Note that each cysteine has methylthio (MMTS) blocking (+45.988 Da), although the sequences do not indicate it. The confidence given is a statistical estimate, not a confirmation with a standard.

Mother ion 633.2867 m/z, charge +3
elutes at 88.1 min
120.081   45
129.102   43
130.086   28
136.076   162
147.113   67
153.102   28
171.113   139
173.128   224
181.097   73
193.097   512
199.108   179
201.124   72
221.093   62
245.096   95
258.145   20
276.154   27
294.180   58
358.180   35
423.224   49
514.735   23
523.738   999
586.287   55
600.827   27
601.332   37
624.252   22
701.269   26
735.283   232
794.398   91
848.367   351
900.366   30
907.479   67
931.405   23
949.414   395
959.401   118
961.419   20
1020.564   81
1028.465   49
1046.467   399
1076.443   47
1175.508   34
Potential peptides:
* SLSGGASYVDFLCHMHK (90%)
Mods: only the fixed ones | Calculated monoisotopic mass: 1896.8321 Da | Error: +3.3 ppm | Share of listed intensity explained: 15% | Cleavages seen: 6 of 16 | Protein: SEC24 homolog C, COPII coat complex component (Sec24c, A0A0G2K626) | Position in protein: 1095-1111 | Taxon: Rattus norvegicus | Neutral mass: 1896.838 Da
Annotation:
120.081 immonium F
129.102 y1-H2O
130.086 y1-NH3
136.076 immonium Y
147.113 y1
173.128 a2
201.124 b2
701.269 y5
961.419 y7
1076.443 y8
1175.508 y9
Apparently also in the isolation window: GYPTICYFEK [z=2] - b2 221.093, y2 276.154, y3 423.224, y4 586.287, y5 735.283, y6 848.367, y7 949.414, y8 1046.467

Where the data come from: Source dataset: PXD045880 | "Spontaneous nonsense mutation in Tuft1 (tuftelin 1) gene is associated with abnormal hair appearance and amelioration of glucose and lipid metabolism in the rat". This one is from Rattus norvegicus. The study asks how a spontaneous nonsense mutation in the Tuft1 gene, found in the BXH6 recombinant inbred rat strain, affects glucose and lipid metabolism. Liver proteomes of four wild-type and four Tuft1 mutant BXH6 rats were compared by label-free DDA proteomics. Sample details: strain: BXH6 recombinant inbred; material: liver; genotype: Tuft1 nonsense mutant. Proteolytic enzyme: trypsin. Instrument: Orbitrap Exploris 480; fragmentation: HCD.